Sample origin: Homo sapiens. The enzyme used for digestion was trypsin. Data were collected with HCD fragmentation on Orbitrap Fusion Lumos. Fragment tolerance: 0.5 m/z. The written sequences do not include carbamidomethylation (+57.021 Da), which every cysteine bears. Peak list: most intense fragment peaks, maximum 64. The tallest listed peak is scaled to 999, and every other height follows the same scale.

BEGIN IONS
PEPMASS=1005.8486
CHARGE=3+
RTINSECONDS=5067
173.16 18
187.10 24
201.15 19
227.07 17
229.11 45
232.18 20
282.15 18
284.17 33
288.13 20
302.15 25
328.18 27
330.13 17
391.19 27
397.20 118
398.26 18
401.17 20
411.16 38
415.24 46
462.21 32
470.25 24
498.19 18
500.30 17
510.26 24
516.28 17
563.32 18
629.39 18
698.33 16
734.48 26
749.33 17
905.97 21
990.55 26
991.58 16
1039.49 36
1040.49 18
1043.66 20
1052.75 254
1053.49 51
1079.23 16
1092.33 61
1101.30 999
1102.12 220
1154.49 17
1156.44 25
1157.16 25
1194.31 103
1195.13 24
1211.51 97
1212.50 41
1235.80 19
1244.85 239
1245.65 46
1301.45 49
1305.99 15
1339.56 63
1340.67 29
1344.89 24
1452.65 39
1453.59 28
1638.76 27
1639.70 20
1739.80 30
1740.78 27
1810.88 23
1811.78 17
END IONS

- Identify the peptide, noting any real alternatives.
  LDVSITGEPPPVATWLKGDEVFTTTEGR - 99%

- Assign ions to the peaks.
  y20++ 1101.30
y19++ 1052.75
y23++ 1244.85
b4-H2O 397.20
y22++ 1194.31
y11 1211.51
y12 1339.56
b20++ 1053.49
y24++ 1301.45
b4 415.24
b2 229.11
y11 isotope 1212.50
y13 1452.65
y9 1039.49
y4 462.21
y15 1739.80
y12 isotope 1340.67
y13 isotope 1453.59
y15 isotope 1740.78
y14 1638.76
b3 328.18
y20+++ 734.48
b5-H2O 510.26
y25++ 1344.89
y16 1810.88
y16++ 905.97
y19-H2O++ 1043.66
y14 isotope 1639.70
y9 isotope 1040.49
b4-H2O isotope 398.26
y16 isotope 1811.78
y10 1154.49

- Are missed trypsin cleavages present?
  missed=1; after K17.

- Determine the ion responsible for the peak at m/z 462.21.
  m/z 462.21 corresponds to y4, i.e. the last 4 residues (TEGR), charge 1+.

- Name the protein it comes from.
  Myosin-binding protein C, fast-type (MYBPC2, Q14324), residues 564 to 591.

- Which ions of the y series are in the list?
  y4, y9, y10, y11, y12, y13, y14, y15, y16, y19, y20, y22, y23, y24 and y25.